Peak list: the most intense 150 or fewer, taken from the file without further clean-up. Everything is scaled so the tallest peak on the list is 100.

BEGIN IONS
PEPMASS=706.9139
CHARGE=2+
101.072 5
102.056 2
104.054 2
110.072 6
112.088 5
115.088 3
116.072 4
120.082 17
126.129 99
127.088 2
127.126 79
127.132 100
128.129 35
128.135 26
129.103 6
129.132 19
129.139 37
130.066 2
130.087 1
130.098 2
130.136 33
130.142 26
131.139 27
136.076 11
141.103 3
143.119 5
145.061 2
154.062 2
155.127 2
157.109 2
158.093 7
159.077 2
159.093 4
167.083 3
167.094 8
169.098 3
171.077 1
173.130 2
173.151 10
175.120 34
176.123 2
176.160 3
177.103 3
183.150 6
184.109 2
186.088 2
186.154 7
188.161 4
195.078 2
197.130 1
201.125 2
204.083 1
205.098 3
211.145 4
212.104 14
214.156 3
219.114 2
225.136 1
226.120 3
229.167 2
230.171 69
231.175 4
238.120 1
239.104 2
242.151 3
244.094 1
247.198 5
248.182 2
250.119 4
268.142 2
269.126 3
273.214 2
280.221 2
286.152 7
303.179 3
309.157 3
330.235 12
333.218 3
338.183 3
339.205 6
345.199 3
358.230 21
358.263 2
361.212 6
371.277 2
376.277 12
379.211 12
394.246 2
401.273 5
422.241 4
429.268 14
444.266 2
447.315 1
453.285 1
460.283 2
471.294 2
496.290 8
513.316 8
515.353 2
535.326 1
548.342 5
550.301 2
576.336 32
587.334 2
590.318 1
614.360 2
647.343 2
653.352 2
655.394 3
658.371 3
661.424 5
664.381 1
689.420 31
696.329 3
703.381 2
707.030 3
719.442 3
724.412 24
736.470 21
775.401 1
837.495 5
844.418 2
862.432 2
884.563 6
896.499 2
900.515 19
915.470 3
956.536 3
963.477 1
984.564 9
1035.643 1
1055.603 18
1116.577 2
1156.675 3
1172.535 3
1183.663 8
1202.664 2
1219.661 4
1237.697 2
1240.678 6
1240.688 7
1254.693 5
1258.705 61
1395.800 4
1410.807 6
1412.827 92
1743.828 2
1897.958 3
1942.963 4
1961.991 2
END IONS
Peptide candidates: {"[TMT6plex]-QAFIPNPIQR": "99%"}
Mods: a TMT 6/10/11-plex tag on the N-terminus; Formula: C62[13C]4H106N17[15N]O16; Monoisotopic mass: 1411.8139 Da; Precursor mass error: -0.4 ppm; Explained intensity: 69%; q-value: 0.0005; Source protein: DUF1254 domain-containing protein (H16_B1582, Q0K0V5); Neutral mass: 1411.813 Da; Residues whose order the peaks leave open: P5-N6, P7-I8
Fragment annotation:
175.120 y(1)
303.179 y(2)
513.316 y(4)
724.412 y(6)
837.495 y(7)
984.564 y(8)
1055.603 y(9)
358.230 b(1)
429.268 b(2)
576.336 b(3)
689.420 b(4)
900.515 b(6)
157.109 y(1)-H2O
158.093 y(1)-NH3
286.152 y(2)-NH3
496.290 y(4)-NH3
330.235 a(1)
401.273 a(2)
548.342 a(3)
661.424 a(4)
1412.827 parent
309.157 PNP internal
339.205 PIQ internal
422.241 IPNP internal
550.301 PNPIQ internal
101.072 immonium Q
112.088 immonium R-NH3
120.082 immonium F
230.171 tag ion
126.129 reporter
127.126 reporter
127.132 reporter
128.129 reporter
128.135 reporter
129.132 reporter
129.139 reporter
130.136 reporter
130.142 reporter
131.139 reporter
176.123 y(1) isotope
231.175 tag ion isotope

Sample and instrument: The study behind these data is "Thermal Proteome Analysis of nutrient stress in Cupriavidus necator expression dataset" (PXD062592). Biological source: Cupriavidus necator H16. The study examines how Cupriavidus necator H16 responds to nitrogen limitation, which induces PHA bioplastic production. Cells were grown 48 h in minimal gluconate medium with full or limited ammonium. They were compared by expression proteomics and by TMT-labelled thermal proteome profiling of intact cells across a heat gradient. Sample details: strain: H16; material: cells. Proteins were subjected to digestion with trypsin. Measured on Q Exactive. Fragment m/z values are singly charged equivalents where a charge could be assigned, and as recorded otherwise.